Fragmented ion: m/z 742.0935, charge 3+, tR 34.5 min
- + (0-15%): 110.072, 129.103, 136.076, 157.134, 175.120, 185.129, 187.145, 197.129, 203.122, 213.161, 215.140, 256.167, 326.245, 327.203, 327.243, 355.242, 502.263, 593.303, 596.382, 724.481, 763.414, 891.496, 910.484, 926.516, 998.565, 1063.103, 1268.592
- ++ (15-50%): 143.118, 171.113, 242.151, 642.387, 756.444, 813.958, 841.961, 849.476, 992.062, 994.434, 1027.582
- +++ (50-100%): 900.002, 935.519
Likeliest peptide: VAALATADLDVALRIPEKMAR (prob. 99%)
PTMs: none | Calculated monoisotopic mass: 2223.2409 Da | Error: +8.0 ppm | Intensity explained: 69% | From protein: Polyribonucleotide nucleotidyltransferase (pnp, Q72ER6) | Location: 249-269 | Observed mass: 2223.259 Da
Annotated peaks:
935.519: y17^2
900.002: y16^2
242.151: b3
1027.582: y19^2
171.113: b2
849.476: y15^2
992.062: y18^2
813.958: y14^2
756.444: y13^2
143.118: a2
642.387: y11^2
926.516: y17-H2O^2
157.134: internal AL-CO
1063.103: y20^2
256.167: internal AAL
185.129: internal AL
175.120: y1
327.203: internal AALA

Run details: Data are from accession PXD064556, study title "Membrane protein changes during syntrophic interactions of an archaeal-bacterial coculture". The study's record names Nitratidesulfovibrio vulgaris str. Hildenborough and Methanococcus maripaludis S2. Sample details: material: whole cells; medium: CCMA medium, anaerobic, 37 °C; time: stationary phase. For digestion, trypsin was used. These are HCD spectra acquired on Orbitrap Exploris 480.